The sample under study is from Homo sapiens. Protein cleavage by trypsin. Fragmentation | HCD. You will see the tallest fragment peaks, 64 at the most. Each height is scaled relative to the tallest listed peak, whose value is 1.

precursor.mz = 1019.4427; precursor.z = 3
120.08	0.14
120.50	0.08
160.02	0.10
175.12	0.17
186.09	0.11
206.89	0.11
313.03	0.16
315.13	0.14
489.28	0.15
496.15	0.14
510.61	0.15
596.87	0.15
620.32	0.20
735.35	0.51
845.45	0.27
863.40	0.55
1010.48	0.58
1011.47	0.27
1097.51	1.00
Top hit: GQEAGGFFEDASQYDENLSFQDMNLSR picked at isotope +1 80%
Interpreted peaks:
imm(F) 120.08
y1 175.12
b2 186.09
b3 315.13
y4 489.28
y5 620.32
y6 735.35
y7 863.40
y8 1010.48
y9 1097.51